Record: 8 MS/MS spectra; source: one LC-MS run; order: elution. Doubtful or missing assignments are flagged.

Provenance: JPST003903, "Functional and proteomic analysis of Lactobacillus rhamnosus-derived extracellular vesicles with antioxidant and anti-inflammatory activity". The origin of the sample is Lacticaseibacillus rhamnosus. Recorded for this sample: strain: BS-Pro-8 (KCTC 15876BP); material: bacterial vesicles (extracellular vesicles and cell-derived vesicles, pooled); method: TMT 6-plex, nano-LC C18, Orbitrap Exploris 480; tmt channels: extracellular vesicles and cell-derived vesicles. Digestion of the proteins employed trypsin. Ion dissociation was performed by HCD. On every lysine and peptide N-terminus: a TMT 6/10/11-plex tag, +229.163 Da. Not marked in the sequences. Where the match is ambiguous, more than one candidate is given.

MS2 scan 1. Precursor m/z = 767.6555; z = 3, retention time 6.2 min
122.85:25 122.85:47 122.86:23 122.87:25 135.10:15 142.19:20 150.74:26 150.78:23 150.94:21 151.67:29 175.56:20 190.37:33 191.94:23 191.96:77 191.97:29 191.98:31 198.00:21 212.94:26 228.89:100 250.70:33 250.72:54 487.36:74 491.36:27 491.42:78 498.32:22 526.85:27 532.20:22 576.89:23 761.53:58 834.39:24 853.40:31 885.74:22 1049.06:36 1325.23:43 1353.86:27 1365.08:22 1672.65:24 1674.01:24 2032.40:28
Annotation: no ion series assigned
Call: none found

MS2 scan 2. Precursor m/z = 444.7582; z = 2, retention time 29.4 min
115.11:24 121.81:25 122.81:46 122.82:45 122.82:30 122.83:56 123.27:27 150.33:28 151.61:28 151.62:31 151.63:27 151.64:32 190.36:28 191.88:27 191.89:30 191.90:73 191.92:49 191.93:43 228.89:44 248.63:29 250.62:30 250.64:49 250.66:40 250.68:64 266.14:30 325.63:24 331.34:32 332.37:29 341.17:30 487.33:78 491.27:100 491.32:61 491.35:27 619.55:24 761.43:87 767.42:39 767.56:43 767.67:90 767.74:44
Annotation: no ion series assigned
Call: unknown

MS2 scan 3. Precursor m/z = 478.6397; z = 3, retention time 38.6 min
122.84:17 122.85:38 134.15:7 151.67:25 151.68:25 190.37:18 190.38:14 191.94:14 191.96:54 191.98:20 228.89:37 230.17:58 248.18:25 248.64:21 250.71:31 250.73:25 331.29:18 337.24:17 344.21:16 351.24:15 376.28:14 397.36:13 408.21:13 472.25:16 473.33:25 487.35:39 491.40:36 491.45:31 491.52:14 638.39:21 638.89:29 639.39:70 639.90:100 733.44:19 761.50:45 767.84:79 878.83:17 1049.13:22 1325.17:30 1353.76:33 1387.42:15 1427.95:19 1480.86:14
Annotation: no ion series assigned
Call: none found

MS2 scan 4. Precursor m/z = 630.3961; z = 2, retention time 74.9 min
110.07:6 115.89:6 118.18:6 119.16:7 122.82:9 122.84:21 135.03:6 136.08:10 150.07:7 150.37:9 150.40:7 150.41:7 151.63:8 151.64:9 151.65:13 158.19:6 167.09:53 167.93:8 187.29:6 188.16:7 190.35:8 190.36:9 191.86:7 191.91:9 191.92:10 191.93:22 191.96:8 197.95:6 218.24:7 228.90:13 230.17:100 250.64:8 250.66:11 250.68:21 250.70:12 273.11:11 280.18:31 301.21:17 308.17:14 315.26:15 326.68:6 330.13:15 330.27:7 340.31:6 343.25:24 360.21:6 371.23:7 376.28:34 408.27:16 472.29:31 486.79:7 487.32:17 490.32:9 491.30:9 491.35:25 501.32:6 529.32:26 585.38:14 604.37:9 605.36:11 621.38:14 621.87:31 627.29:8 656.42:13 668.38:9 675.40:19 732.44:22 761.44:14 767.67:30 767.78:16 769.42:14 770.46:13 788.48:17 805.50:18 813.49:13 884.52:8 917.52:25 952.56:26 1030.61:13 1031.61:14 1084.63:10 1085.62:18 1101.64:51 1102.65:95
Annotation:
y1+ +K	376.28
y2+ +N	490.32
y3+ +N	604.37
y4+ +A	675.40
y5+ +L	788.48
y6+ +E	917.52
b1+ +L	343.25
b2+ +E	472.29
b3+ +L	585.38
b4+ +A	656.42
b5+ +N	770.46
b6+ +N	884.52
a1+	315.26
p-H2O++	621.38
p-NH3++	621.87
cleaved tag	230.17
Call: LELANNK
ID confidence: good, 85%
Elemental formula: C50[13C]8H100N12[15N]2O16; Mass error: +10.0 ppm; Explained intensity: 28%; Cleavages seen: 6 of 6; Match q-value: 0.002; Residues whose order the peaks leave open: none

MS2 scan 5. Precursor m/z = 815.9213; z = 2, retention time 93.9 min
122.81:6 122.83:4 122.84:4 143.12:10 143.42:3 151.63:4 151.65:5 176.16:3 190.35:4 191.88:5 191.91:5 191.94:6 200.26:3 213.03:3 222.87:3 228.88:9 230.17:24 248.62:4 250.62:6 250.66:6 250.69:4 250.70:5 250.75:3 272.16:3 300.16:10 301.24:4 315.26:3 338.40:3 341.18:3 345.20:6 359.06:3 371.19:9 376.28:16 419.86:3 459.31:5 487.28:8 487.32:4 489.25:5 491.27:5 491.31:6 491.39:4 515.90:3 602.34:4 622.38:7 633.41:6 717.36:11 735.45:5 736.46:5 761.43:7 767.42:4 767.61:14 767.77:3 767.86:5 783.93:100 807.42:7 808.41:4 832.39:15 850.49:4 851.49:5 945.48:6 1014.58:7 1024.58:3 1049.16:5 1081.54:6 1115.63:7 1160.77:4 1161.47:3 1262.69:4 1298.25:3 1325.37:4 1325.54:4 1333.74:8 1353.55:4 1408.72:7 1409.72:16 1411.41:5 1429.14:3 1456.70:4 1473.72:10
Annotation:
y1+ +K	376.28
b1+ +D	345.20
b3+ +GS	489.25
b4+ +L	602.34
b5+ +D	717.36
b6+ +D	832.39
b7+ +I	945.48
y2-CH4SO+	459.31
y3-CH4SO+	622.38
y5-CH4SO+	850.49
p-CH4SO++	783.93
cleaved tag	230.17
Call: DGSLDDIYM[Oxidation]K
ID confidence: fair, 80%

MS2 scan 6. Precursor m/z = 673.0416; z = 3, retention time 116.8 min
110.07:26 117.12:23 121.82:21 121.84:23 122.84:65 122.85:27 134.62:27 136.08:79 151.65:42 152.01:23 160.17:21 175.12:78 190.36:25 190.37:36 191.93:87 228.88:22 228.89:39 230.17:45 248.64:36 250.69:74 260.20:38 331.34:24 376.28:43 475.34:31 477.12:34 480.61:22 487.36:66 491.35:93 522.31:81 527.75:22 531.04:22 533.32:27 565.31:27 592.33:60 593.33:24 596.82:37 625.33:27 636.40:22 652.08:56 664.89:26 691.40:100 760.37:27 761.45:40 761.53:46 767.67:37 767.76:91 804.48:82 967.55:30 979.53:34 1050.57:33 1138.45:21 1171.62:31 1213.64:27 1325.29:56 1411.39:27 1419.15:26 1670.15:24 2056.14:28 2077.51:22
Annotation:
y1+ +R	175.12
y4+ +PLH	522.31
y8+	979.53
y9+ +A	1050.57
y10+ +Y	1213.64
b3+ +QSF	592.33
b4+ +V	691.40
b5+ +I	804.48
b6+ +Y	967.55
imm H	110.07
imm Y	136.08
cleaved tag	230.17
Call: QSFVIYADTQLPLHR
ID confidence: firm, 98%
Elemental formula: C90[13C]4H146N23[15N]O25; Mass error: +1.7 ppm; Explained intensity: 28%; Cleavages seen: 7 of 14; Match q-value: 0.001; Residues whose order the peaks leave open: Q1-F3, D8-L11, P12-H14

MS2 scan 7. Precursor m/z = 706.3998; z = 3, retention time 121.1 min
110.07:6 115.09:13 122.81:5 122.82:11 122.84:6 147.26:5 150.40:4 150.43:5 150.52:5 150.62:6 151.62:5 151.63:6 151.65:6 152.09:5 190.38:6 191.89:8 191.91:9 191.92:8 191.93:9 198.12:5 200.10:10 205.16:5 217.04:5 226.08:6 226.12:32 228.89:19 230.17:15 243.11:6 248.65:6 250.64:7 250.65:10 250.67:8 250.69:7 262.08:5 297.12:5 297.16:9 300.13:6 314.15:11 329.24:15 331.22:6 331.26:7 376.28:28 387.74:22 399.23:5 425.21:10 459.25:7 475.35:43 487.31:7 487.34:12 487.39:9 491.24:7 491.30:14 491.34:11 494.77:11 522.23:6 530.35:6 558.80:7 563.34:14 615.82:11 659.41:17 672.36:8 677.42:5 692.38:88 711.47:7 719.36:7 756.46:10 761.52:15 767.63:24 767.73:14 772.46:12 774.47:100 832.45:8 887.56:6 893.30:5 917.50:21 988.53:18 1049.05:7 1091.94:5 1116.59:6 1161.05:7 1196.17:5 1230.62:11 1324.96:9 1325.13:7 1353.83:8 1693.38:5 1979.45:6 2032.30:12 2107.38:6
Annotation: no ion series assigned
Call: not identified

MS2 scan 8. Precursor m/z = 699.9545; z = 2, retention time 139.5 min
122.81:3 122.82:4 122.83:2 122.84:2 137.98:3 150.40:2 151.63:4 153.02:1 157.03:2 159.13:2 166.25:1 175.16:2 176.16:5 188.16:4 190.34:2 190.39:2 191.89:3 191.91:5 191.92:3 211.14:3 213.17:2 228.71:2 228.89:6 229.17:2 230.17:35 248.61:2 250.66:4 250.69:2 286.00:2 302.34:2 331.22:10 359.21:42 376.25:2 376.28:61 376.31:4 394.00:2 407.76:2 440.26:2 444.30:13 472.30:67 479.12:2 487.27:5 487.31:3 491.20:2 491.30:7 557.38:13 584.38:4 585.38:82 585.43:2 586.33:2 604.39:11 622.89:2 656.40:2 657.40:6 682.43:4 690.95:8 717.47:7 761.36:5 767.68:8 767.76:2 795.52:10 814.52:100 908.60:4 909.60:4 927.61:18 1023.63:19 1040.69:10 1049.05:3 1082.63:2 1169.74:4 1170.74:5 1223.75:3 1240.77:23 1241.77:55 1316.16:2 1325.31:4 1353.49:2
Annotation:
y1+ +K	376.28
y2+ +D	491.30
y3+ +L	604.39
y4+ +L	717.47
y5+ +P	814.52
y5++	407.76
y6+ +L	927.61
y7+ +L	1040.69
b1+ +E	359.21
b2+ +L	472.30
b3+ +L	585.38
b4+ +P	682.43
b5+ +L	795.52
b6+ +L	908.60
b7+ +D	1023.63
y6-H2O+	909.60
a1+	331.22
a2+	444.30
a3+	557.38
p-H2O++	690.95
internal-LP	211.14
cleaved tag	230.17
Call: ELLPLLDK
ID confidence: good, 95%
Elemental formula: C60[13C]8H117N11[15N]2O17; Mass error: +3.2 ppm; Explained intensity: 70%; Cleavages seen: 7 of 7; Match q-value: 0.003; Residues whose order the peaks leave open: none